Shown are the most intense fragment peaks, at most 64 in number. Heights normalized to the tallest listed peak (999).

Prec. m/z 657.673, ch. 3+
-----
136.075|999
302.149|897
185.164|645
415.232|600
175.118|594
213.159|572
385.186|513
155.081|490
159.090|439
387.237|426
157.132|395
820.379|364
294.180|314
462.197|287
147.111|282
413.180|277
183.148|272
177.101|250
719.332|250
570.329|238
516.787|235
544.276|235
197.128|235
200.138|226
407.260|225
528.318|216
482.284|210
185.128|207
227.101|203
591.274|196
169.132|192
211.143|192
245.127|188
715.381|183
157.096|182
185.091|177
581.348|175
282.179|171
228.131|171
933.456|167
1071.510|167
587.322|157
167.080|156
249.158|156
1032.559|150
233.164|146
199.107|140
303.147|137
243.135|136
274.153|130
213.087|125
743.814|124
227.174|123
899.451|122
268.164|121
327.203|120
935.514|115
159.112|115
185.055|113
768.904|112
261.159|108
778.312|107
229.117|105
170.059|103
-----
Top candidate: LVIPSYNLGDDDVYLFK (very likely, 90%)
Molecular formula: C93H139N19O28; Theoretical neutral mass: 1970.0037 Da; Cleavages seen: 7 of 16; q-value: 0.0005
Interpreted peaks:
- imm. Y, 136.08
- y1, 147.11
- a2, 185.16
- b2, 213.16
- y2, 294.18
- y3, 407.26
- int. PSYN, 462.20
- y4, 570.33
- y7, 899.45
- y9, 1071.51

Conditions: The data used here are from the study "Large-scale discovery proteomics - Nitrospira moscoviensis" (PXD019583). The sample material stems from Nitrospira moscoviensis. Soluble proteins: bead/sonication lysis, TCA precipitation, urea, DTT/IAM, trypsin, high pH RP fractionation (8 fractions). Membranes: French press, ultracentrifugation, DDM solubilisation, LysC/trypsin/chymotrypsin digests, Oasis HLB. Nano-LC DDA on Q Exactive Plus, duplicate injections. Experimental condition: run type: fraction series; strain: M-1; genome: NZ_CP011801.1; material: cells; medium: NOB mineral salts medium with nitrite; setting: membrane bioreactor, steady state; extract: soluble protein fraction, high pH reversed-phase fractionated; fraction: high pH fraction 6. Digestion was done with trypsin.